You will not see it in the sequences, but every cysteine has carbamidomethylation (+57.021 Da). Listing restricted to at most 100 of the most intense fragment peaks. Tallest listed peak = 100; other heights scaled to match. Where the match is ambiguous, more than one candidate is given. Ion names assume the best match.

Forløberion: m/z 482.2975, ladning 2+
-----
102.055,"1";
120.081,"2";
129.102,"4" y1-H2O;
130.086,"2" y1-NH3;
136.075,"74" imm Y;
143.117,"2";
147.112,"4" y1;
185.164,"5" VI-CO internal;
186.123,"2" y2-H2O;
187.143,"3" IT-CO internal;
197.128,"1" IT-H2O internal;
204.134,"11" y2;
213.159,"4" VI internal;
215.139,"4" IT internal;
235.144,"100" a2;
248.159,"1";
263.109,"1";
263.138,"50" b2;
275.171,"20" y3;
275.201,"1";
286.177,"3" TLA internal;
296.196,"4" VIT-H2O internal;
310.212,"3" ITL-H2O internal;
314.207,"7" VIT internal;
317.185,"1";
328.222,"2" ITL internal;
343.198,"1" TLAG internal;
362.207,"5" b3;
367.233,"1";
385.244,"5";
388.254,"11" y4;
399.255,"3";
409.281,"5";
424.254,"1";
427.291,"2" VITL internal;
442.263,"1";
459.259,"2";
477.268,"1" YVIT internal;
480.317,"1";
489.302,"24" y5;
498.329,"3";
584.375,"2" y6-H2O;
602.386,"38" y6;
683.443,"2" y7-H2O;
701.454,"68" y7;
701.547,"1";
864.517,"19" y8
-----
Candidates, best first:
#1 VYVITLAGK, probability 99%
Modifications: none
Chemical formula: C46H78N10O12
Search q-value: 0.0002
Source protein: Delta(3)-Delta(2)-enoyl-CoA isomerase (Mp_6g16330, A0AAF6BSN4)
Position in protein: 14-22
Taxon: Marchantia polymorpha
Precursor neutral mass: 962.580 Da
Order not fixed by the main ion series: none

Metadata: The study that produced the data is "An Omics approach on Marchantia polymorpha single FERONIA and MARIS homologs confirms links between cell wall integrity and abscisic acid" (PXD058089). Origin (species): Marchantia polymorpha. The sample: run type: fraction series; material: thallus with rhizoids; pooled conditions: Tak-1, Tak-2, Mpfer-1, Mpmri-1; extract: strong cation exchange fractionation; fraction: SCX fraction 6. Protein cleavage by trypsin. The instrument was Q Exactive Plus, and the fragmentation method was HCD.